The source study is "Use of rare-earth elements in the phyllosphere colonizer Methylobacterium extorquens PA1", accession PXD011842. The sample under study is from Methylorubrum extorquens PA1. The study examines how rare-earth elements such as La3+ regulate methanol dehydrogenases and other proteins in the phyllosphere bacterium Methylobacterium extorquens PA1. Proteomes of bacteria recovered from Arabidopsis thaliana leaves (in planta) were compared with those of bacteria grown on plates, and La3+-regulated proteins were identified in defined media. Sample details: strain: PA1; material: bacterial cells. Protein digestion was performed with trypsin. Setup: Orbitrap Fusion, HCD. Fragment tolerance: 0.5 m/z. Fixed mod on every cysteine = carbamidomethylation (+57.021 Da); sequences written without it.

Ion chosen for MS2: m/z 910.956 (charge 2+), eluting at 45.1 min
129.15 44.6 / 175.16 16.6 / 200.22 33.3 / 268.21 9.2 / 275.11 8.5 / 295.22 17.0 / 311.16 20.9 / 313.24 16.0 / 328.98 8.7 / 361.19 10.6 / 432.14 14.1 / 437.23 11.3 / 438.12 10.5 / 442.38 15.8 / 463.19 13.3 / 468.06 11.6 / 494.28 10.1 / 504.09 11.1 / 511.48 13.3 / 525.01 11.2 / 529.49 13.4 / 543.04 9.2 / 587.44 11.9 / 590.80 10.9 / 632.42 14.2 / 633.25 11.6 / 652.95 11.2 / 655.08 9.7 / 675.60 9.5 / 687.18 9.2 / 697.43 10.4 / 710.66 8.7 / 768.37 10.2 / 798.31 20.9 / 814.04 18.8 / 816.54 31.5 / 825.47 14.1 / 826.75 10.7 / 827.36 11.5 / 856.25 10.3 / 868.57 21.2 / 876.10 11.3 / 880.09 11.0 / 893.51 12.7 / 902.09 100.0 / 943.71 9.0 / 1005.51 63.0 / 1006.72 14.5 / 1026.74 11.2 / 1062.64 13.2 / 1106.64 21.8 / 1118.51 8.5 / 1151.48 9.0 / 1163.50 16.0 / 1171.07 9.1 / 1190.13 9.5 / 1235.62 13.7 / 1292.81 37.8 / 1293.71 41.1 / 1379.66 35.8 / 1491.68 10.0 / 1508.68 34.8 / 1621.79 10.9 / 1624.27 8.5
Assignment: AKIESGETPFETVAADR
Certainty: 99%
Modifications: none; Theoretical neutral mass: 1819.8952 Da; Matched intensity: 49%; Backbone bonds with an ion: 11 of 16; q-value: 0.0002; Observed mass: 1819.897 Da
Marked peaks: 175.16 is y1+, 200.22 is b2+, 295.22 is b3-H2O+, 313.24 is b3+, 361.19 is y3+, 432.14 is y4+, 442.38 is b4+, 511.48 is b5-H2O+, 529.49 is b5+, 632.42 is y6+, 697.43 is b7-H2O+, 816.54 is b8+, 902.09 is parent-H2O++, 1005.51 is y9+, 1106.64 is y10+, 1235.62 is y11+, 1292.81 is y12+, 1379.66 is y13+, 1491.68 is y14-NH3+, 1508.68 is y14+, 1621.79 is y15+